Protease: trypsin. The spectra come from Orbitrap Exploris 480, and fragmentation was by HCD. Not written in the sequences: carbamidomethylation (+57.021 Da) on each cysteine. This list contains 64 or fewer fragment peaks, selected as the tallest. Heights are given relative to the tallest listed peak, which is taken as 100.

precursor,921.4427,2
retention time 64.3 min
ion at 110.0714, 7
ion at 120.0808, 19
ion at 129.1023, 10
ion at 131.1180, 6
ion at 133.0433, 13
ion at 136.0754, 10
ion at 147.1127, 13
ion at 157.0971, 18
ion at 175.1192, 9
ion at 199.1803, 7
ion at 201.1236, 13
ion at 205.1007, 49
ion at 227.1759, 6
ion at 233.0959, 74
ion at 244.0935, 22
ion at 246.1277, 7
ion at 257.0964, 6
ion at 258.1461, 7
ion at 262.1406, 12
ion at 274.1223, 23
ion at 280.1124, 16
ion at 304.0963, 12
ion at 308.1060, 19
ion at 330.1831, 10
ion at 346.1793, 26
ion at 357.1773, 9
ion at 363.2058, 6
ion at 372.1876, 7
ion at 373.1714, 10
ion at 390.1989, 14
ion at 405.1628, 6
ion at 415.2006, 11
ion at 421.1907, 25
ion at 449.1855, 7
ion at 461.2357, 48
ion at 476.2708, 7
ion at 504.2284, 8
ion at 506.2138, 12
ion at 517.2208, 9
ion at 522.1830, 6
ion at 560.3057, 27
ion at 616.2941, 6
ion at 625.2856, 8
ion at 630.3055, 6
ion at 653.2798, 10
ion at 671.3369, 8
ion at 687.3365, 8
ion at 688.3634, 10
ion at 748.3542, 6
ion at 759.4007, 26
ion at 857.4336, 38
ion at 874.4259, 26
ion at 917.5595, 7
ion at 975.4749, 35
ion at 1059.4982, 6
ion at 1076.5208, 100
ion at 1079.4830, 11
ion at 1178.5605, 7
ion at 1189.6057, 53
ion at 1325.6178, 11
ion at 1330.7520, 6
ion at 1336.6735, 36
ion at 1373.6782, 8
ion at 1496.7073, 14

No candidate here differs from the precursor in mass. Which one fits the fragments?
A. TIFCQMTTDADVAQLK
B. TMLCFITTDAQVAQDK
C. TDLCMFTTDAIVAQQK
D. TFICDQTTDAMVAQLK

B
b and y ions matched to peaks: 1 for A, 17 for B, 1 for C and 1 for D.

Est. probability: 99%
Marked peaks: [(147.1127, "y1+"), (262.1406, "y2+"), (390.1989, "y3+"), (461.2357, "y4+"), (560.3057, "y5+"), (688.3634, "y6+"), (759.4007, "y7+"), (874.4259, "y8+"), (975.4749, "y9+"), (1076.5208, "y10+"), (1189.6057, "y11+"), (1336.6735, "y12+"), (1496.7073, "y13+"), (233.0959, "b2+"), (346.1793, "b3+"), (506.2138, "b4+"), (653.2798, "b5+"), (129.1023, "y1-H2O+"), (372.1876, "y3-H2O+"), (373.1714, "y3-NH3+"), (671.3369, "y6-NH3+"), (1059.4982, "y10-NH3+"), (748.3542, "b6-H2O+"), (205.1007, "a2+"), (625.2856, "a5+"), (244.0935, "int QD"), (246.1277, "int LC-CO"), (274.1223, "int LC"), (280.1124, "int CF-CO"), (308.1060, "int CF"), (405.1628, "int MLC"), (421.1907, "int LCF"), (120.0808, "imm F"), (133.0433, "imm C(cam)")]